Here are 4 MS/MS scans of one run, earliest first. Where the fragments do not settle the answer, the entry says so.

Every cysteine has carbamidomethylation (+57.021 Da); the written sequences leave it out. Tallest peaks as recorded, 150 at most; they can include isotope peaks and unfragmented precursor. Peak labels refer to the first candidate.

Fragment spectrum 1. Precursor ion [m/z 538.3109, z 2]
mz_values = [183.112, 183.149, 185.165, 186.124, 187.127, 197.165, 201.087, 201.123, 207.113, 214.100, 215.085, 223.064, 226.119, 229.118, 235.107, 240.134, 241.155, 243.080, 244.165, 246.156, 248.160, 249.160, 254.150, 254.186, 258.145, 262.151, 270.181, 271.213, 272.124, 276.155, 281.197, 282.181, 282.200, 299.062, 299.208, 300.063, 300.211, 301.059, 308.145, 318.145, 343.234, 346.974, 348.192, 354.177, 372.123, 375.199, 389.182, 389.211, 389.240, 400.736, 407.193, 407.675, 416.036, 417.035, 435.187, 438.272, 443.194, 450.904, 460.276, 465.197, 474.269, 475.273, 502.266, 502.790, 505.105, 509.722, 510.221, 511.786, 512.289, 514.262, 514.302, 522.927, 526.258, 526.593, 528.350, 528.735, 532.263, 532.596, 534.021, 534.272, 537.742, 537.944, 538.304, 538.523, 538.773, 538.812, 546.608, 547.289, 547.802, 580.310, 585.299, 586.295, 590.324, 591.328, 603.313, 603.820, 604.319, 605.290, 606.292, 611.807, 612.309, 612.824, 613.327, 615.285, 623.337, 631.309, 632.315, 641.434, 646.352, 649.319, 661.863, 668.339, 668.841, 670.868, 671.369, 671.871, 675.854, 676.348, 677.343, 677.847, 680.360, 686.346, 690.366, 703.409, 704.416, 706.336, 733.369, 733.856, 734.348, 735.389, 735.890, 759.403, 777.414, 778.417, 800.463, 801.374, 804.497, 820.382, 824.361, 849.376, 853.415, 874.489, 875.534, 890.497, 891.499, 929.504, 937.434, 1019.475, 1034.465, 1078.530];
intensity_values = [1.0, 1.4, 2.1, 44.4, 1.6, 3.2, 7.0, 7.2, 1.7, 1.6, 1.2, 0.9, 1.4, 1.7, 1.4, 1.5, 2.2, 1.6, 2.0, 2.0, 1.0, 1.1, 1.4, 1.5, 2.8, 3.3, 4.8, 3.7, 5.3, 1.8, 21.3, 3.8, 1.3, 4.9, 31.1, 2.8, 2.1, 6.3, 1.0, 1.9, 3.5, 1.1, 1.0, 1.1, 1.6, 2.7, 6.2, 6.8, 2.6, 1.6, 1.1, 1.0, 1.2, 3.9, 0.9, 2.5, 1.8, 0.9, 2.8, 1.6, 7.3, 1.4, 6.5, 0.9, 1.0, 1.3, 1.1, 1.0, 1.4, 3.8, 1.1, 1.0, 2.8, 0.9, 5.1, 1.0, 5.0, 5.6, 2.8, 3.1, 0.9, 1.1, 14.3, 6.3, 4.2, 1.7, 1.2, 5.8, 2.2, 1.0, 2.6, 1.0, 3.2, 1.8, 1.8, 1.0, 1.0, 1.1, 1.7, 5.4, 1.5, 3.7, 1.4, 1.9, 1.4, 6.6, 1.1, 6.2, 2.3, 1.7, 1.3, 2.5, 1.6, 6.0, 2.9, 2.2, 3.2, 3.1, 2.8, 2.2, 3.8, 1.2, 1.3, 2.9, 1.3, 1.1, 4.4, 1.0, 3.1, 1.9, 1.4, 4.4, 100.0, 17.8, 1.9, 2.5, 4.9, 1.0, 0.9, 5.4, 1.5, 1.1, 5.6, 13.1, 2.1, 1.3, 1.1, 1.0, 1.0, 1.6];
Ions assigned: y2+ +EK (276.155), y3+ +L (389.240), y4+ +A (460.276), y5+ +Y (623.337), y6+ +G (680.360), y7+ +P (777.414), y7++ (389.211), y8+ +I (890.497), b2+ +GK (186.124), b3+ +I (299.208), b8+ (800.463), b8++ (400.736), b9+ +E (929.504), y2-H2O+ (258.145), y7-H2O+ (759.403), b3-H2O+ (281.197), b3-NH3+ (282.181), a3+ (271.213), internal YA-CO (207.113), internal YA (235.107), internal PGY (318.145), internal YAL (348.192), internal PGYA (389.182), internal PGYAL (502.266), internal PGYALE (631.309), b2+ isotope (187.127), b3-H2O+ isotope (282.200), b3+ isotope (300.211), internal PGYALE isotope (632.315), y7+ isotope (778.417), y8+ isotope (891.499)
Possible sequences:
* GKIPGYALEK, probability 99%
Mods: none; Theoretical neutral mass: 1074.6073 Da; Explained intensity: 50%; From protein: 3-hydroxy-3-methylglutaryl coenzyme A reductase (CTHT_0055290, G0SBZ0); Precursor neutral mass: 1074.607 Da

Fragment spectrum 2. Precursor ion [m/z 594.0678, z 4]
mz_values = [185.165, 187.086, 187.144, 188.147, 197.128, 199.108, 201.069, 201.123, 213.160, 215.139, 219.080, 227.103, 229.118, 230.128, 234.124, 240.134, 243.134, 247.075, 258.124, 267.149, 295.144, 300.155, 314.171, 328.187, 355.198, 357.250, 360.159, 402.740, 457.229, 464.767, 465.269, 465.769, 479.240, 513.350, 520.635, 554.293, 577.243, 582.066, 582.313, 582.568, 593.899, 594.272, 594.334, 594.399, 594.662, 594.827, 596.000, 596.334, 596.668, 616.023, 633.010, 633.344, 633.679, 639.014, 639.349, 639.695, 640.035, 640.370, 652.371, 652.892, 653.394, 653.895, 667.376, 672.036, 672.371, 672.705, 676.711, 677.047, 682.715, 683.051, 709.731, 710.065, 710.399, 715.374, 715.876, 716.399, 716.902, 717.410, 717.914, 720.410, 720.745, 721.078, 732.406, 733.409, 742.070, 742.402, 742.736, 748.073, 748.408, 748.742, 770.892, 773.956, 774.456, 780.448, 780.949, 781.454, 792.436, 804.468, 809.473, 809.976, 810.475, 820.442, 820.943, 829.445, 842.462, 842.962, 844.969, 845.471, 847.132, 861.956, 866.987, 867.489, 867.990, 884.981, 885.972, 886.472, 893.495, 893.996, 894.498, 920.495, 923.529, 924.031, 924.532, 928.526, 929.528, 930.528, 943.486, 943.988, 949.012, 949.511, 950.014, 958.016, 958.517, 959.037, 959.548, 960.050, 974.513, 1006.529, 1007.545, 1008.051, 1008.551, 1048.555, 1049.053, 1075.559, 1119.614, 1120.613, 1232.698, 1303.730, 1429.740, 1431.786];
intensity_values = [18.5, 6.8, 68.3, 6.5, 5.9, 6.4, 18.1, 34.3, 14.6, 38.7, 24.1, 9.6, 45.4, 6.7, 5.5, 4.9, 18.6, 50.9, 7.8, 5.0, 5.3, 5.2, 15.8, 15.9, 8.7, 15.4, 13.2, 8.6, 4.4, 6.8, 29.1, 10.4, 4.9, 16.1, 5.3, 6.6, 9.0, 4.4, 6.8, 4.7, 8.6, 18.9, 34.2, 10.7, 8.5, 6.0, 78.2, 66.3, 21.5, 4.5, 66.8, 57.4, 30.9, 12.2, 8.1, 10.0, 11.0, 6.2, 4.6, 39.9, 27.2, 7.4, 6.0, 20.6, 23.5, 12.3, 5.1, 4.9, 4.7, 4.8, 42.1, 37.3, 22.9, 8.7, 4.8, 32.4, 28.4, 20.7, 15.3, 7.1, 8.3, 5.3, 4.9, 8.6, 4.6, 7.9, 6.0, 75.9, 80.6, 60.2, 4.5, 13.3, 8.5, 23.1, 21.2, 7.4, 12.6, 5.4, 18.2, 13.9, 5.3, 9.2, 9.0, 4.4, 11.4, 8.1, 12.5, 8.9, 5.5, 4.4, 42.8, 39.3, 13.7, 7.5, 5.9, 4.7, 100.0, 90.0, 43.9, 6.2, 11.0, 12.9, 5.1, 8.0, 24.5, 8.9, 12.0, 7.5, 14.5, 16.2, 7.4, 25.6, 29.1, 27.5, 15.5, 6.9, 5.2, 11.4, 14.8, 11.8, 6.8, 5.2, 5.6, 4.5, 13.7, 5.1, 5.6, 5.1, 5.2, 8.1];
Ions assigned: y3+ +PLK (357.250), y6+ +RQY (804.468), y6++ (402.740), y8+ +SD (1006.529), y9+ +L (1119.614), y10+ +I (1232.698), y11+ +A (1303.730), y11++ (652.371), y13+ +GA (1431.786), y13++ (716.399), y14++ +K (780.448), y14+++ (520.635), y15++ +E (844.969), y16++ +P (893.495), y16+++ (596.000), y17++ +E (958.016), y17+++ (639.014), y18++ +V (1007.545), y18+++ (672.036), y19+++ +L (709.731), y20+++ +D (748.073), b2+ +MD (247.075), b3+ +L (360.159), y16-NH3++ (884.981), y17-H2O++ (949.012), a2+ (219.080), internal LV-CO (185.165), internal EP-CO (199.108), internal LS (201.123), internal LV (213.160), internal EP (227.103), internal DL (229.118), internal DLV (328.187), internal PEK (355.198), internal DLVE (457.229), internal PEKGAA (554.293), y16+++ isotope (596.334), y16+++ 2nd isotope (596.668), y17+++ isotope (639.349), y18+++ isotope (672.371), y18+++ 2nd isotope (672.705), y19+++ isotope (710.065), y19+++ 2nd isotope (710.399), y13++ isotope (716.902), y13++ 2nd isotope (717.410), y13++ 3rd isotope (717.914), y20+++ isotope (748.408), y20+++ 2nd isotope (748.742), y14++ isotope (780.949), y14++ 2nd isotope (781.454), y15++ isotope (845.471), y16++ isotope (893.996), y16++ 2nd isotope (894.498), y17-H2O++ isotope (949.511), y17-H2O++ 2nd isotope (950.014), y17++ isotope (958.517), y18++ isotope (1008.051), y18++ 2nd isotope (1008.551), y9+ isotope (1120.613)
Possible sequences:
* MDLVEPEKGAAILSDRQYPLK, probability 99%
Mods: none; Theoretical neutral mass: 2372.2410 Da; Explained intensity: 55%; From protein: Dynamin-like GTPase MGM1, mitochondrial (MGM1, G0SGC7); Precursor neutral mass: 2372.242 Da

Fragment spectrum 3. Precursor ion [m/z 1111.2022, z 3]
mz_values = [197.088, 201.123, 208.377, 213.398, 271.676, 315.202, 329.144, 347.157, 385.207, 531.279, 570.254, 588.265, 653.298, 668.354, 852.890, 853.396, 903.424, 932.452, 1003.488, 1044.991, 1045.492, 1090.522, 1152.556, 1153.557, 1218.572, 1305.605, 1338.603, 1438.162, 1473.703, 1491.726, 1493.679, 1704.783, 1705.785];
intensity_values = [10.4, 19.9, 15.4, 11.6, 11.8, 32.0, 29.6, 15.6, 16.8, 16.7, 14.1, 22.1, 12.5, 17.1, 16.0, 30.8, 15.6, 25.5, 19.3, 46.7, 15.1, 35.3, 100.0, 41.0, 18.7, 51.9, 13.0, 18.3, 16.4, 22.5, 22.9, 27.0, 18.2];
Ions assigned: y3+ +PAK (315.202), y5+ +SE (531.279), y9+ (932.452), y10+ +A (1003.488), y11+ +S (1090.522), y12+ +Q (1218.572), y13+ +S (1305.605), b13+ (1491.726), b13-H2O+ (1473.703), a2+ (201.123)
Possible sequences:
* EVASMNSLFRDQISTFSISQSAGNVMSEPAK, probability 90%
Mods: none; Theoretical neutral mass: 3330.5860 Da; Explained intensity: 32%; From protein: Lon protease homolog, mitochondrial (PIM1, G0S8D7); Precursor neutral mass: 3330.585 Da
Probable second peptide in the scan: ISSTAPTPDDIFPSVTPNPEDPHYSQFFAR/3 at m/z 1111.86, with y5+ (668.354), y9+ (1152.556), y12+ (1493.679), y14+ (1704.783)

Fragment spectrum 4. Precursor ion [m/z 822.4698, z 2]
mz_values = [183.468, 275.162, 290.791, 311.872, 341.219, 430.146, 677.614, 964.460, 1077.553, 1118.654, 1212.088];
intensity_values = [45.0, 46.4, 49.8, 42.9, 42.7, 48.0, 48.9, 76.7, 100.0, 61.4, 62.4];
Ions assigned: y9+ (964.460), y10+ +I (1077.553), b3+ +LVQ (341.219)
Possible sequences:
* LVQLLIGLTQSESSR, probability 60%
Precursor neutral mass: 1642.925 Da

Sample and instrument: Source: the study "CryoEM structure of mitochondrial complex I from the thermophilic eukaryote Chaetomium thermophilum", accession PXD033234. Sample from Thermochaetoides thermophila. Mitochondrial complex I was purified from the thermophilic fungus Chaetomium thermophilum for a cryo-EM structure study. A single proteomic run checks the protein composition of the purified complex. The sample: material: purified mitochondrial complex I. Proteins were subjected to digestion with trypsin. Spectra were acquired by HCD fragmentation; the instrument was Orbitrap Fusion Lumos.